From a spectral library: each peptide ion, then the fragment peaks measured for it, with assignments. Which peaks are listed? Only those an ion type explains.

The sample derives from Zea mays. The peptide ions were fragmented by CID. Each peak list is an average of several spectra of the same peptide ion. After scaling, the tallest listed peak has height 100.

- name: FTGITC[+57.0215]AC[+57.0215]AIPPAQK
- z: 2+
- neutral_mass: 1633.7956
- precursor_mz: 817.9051
peak 540.305 / 100 <y5>; peak 1095.480 / 19 <b10>; peak 884.452 / 11 <y8>; peak 1216.563 / 10 <y11>; peak 808.886 / 10 <precursor-H2O^2>; peak 391.227 / 10 <a4>; peak 982.399 / 9 <b9>; peak 955.490 / 9 <y9>; peak 653.387 / 9 <y6>; peak 443.255 / 7 <y4>;
peak 1115.521 / 7 <y10>; peak 724.425 / 7 <y7>; peak 419.225 / 6 <b4>; peak 751.336 / 5 <b7>
//
P(correct): 99%